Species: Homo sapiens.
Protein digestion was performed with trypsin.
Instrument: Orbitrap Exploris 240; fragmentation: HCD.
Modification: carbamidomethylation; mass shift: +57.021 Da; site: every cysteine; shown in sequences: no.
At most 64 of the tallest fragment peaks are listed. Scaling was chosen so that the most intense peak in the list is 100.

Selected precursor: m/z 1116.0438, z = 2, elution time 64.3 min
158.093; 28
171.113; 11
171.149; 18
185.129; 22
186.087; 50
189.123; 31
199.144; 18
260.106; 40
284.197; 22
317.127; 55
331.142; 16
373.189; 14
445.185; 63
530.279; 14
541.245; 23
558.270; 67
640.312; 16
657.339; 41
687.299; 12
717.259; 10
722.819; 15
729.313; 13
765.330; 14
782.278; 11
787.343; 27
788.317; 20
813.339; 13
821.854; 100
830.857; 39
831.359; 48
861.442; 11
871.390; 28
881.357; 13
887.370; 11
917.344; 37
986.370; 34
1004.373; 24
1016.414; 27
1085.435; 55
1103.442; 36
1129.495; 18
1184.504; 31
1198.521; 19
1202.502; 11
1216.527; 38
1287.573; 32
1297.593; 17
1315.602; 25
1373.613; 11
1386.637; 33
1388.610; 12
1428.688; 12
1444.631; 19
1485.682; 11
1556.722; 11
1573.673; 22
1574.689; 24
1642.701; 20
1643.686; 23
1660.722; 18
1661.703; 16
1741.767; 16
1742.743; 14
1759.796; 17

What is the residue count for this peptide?
21 residues long.

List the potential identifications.
NAMQIVGFMDHEAESVLAVVA (0.99)

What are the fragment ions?
158.09 [a_2], 171.11 [y_2-H2O], 171.15 [int(VV-CO)], 185.13 [int(LA)], 186.09 [b_2], 189.12 [y_2], 199.14 [int(VV)], 260.11 [int(MQ)], 284.20 [int(VLA)], 317.13 [b_3], 331.14 [int(AMQ)], 373.19 [int(MQI)], 445.19 [b_4], 530.28 [a_5], 541.25 [b_5-NH3], 558.27 [b_5], 640.31 [b_6-NH3], 657.34 [b_6], 687.30 [b_12^2+], 722.82 [b_13^2+], 787.34 [b_14^2+], 821.85 [b_15-H2O^2+], 830.86 [b_15^2+], 831.36 [b_15^2+ M+1], 871.39 [b_16-H2O^2+], 1373.61 [b_12], 1444.63 [b_13], 1556.72 [y_15-H2O], 1573.67 [b_14], 1574.69 [b_14 M+1], 1642.70 [b_15-H2O], 1643.69 [b_15-NH3], 1660.72 [b_15], 1741.77 [b_16-H2O], 1742.74 [b_16-NH3], 1759.80 [b_16]